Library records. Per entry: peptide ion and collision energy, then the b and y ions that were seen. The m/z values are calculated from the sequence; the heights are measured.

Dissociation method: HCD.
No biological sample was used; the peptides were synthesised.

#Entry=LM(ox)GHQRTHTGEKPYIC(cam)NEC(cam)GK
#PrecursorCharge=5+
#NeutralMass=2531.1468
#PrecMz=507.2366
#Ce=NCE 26
ProductMz Int. Ion
147.1128 9 y1+
204.1343 22 y2+
261.1267 17 b2+
326.4960 9 b8+++
360.1785 13 b9+++
364.1649 74 y3+
384.1442 22 y6++
440.6862 4 y7++
464.8982 9 b12+++
489.2403 52 b8++
493.2075 48 y4+
519.2342 9 y13+++
551.6036 43 b14+++
570.7443 4 y9++
589.2983 65 b15+++
607.2504 100 y5+
632.7962 9 b11++
642.6418 26 b16+++
650.6367 4 y16+++
680.6561 13 b17+++
693.3229 13 y17+++
696.8437 13 b12++
723.6703 9 b18+++
727.8238 22 y12++
767.2811 83 y6+
778.3476 4 y13++
826.9017 4 b14++
880.3652 9 y7+

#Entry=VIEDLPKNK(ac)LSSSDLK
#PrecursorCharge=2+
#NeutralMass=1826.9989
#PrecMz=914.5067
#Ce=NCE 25
ProductMz Int. Ion
147.1128 7 y1+
213.1598 11 b2+
260.1969 44 y2+
457.2293 38 b4+
462.2558 4 y4+
570.3134 18 b5+
629.8537 31 y11++
636.3199 14 y6+
686.3958 41 y12++
743.9092 33 y13++
784.9119 15 b14++
808.4305 55 y14++
864.9725 13 y15++
919.5095 4 y8+
1033.5524 15 y9+
1192.6936 19 b10+
1258.7002 100 y11+
1568.8167 38 b14+

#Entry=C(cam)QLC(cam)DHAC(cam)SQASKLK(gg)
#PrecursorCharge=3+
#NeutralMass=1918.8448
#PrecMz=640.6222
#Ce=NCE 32
ProductMz Int. Ion
261.1557 91 y1+
289.0965 91 b2+
374.2398 70 y2+
402.1806 26 b3+
407.6522 48 b6++
502.3347 31 y3+
523.1860 17 b8++
589.3668 60 y4+
660.4039 63 y5+
759.8430 78 y12++
816.3851 100 y13++
875.4945 42 y7+
1035.5251 39 y8+
1106.5623 26 y9+

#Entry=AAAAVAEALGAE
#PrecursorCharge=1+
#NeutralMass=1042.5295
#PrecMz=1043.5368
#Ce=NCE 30
ProductMz Int. Ion
143.0815 4 b2+
148.0604 6 y1+
214.1186 25 b3+
219.0975 3 y2+
276.1190 5 y3+
285.1557 74 b4+
384.2242 67 b5+
389.2031 10 y4+
455.2613 45 b6+
460.2402 7 y5+
584.3038 100 b7+
655.3409 79 b8+
768.4250 13 b9+
825.4465 13 b10+

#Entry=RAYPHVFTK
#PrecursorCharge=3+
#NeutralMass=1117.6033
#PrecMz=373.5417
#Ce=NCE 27
ProductMz Int. Ion
147.1128 15 y1+
228.1455 5 b2+
244.6344 2 b4++
248.1605 19 y2+
313.1639 100 b5++
316.1818 2 y5++
362.6981 49 b6++
364.7081 5 y6++
391.2088 61 b3+
395.2289 23 y3+
436.2323 16 b7++
486.7561 6 b8++
488.2616 34 b4+
494.2973 29 y4+
625.3205 29 b5+
631.3562 9 y5+
724.3889 5 b6+
728.4090 2 y6+

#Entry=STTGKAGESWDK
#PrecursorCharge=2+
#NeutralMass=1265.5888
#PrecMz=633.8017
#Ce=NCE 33
ProductMz Int. Ion
147.1128 41 y1+
189.0870 30 b2+
262.1397 55 y2+
347.1561 6 b4+
448.2191 17 y3+
460.7273 12 y8++
489.2380 15 y9++
535.2511 36 y4+
539.7618 53 y10++
546.2882 21 b6+
590.2856 21 y11++
664.2937 8 y5+
721.3151 53 y6+
732.3522 16 b8+
792.3522 100 y7+
819.3843 7 b9+
920.4472 19 y8+
977.4687 54 y9+
1078.5164 38 y10+
1120.4906 9 b11+

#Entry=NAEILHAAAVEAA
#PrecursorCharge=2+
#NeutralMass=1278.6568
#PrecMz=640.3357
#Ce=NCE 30
ProductMz Int. Ion
161.0921 47 y2+
186.0873 22 b2+
290.1347 8 y3+
315.1299 16 b3+
410.7192 8 b8++
428.2140 8 b4+
446.2378 25 b9++
495.7720 9 b10++
541.2980 7 b5+
560.2933 10 b11++
678.3569 14 b6+
749.3940 20 b7+
820.4312 34 b8+
891.4683 100 b9+
990.5367 56 b10+
1119.5793 38 b11+